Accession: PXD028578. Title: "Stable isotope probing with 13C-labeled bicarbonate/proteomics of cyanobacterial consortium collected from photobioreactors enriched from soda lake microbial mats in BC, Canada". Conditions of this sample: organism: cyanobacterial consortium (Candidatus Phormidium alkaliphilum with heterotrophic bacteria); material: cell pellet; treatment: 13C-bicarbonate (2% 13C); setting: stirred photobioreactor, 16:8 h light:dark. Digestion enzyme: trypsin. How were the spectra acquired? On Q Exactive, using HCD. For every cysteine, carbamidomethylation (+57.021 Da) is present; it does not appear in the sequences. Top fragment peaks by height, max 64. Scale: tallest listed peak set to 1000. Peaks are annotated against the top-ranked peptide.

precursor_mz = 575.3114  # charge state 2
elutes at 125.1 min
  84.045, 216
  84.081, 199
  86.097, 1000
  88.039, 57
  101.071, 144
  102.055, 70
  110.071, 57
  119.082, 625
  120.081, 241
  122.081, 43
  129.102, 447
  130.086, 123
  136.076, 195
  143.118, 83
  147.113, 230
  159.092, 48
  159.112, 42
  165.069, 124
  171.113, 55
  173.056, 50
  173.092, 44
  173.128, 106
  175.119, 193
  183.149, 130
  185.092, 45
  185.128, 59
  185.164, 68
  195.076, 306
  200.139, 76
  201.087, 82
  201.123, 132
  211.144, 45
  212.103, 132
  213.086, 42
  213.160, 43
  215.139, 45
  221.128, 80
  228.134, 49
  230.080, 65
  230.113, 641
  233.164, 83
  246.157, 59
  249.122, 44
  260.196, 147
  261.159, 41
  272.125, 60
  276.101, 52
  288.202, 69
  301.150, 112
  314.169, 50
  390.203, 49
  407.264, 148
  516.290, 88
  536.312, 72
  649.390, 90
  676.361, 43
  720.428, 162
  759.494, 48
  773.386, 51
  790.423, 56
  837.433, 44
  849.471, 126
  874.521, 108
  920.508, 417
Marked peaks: 147.11: y1 +K, 260.20: y2 +L, 407.26: y3 +F, 536.31: y4 +E, 649.39: y5 +L, 720.43: y6 +A, 849.47: y7 +E, 920.51: y8 +A, 230.11: b2 +TQ, 301.15: b3 +A, 129.10: y1-H2O, 130.09: y1-NH3, 212.10: b2-H2O, 213.09: b2-NH3, 173.09: int. AE-CO, 185.13: int. AL, 201.09: int. AE, 233.16: int. FL-CO, 261.16: int. FL, 272.13: int. AEA, 314.17: int. EAL, 390.20: int. LEF, 84.05: Imm-E-H2O, 84.08: Imm-K-NH3, 86.10: Imm-L/I, 101.07: Imm-Q, 102.06: Imm-E, 120.08: Imm-F
Candidate sequences:
1. TQAEALEFLK | 99%
Modified residues: none; Calculated monoisotopic mass: 1148.6077 Da; Precursor error: +0.4 ppm; Share of listed intensity explained: 60%; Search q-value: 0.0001; Observed mass: 1148.608 Da; Residues the ladder does not order: T1-Q2